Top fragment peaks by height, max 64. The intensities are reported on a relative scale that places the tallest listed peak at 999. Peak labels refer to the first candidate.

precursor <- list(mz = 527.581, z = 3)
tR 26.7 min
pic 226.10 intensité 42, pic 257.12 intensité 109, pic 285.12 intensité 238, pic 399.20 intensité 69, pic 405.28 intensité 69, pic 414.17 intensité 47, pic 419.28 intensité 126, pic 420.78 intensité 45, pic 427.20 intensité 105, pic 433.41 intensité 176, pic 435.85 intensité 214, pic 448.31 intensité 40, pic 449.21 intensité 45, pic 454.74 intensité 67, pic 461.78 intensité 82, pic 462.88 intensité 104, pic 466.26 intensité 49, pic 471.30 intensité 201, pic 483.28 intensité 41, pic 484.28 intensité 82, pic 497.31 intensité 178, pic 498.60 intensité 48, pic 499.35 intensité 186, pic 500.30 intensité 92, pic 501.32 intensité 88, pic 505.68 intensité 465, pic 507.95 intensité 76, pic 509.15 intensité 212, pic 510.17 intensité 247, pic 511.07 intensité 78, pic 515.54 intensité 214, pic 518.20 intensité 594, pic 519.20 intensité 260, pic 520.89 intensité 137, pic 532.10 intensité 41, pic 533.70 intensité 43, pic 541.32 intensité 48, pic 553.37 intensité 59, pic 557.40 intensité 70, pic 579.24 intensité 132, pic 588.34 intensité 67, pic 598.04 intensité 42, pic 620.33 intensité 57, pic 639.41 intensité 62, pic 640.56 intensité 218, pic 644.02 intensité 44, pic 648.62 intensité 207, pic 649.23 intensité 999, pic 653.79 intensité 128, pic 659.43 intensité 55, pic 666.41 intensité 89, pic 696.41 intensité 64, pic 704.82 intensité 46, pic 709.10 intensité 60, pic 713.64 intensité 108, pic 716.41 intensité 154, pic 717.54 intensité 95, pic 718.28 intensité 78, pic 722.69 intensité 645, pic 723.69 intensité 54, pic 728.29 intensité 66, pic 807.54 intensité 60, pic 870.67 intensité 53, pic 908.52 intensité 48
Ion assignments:
y5	588.34
y6	659.43
y7	716.41
y13++	620.33
y14++	649.23
y15++	722.69
b2	285.12
b4	399.20
b8	728.29
b9++	433.41
b10++	461.78
b11++	497.31
b14++	653.79
y4-H2O	483.28
a2	257.12
y10++ or y4-NH3	484.28
Putative IDs: {"HFGGSQGGHGASPQEK": "high"}
Formula: C66H97N23O23; Monoisotopic mass: 1579.7128 Da; Share of listed intensity explained: 36%; Bond coverage: 9 of 15; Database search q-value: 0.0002

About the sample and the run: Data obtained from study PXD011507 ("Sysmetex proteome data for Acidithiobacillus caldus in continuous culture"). Biological source: Acidithiobacillus caldus. Conditions of this sample: strain: DSM 8584; genome: GCF_000175575.2; setting: axenic continuous culture, 38 °C; medium: Mackintosh basal salt medium with 5 mM potassium tetrathionate, pH 2.0. The proteins had been digested by trypsin. Spectra were recorded on LTQ Orbitrap Elite using CID fragmentation. MS2 resolution: low (0.5 m/z tolerance).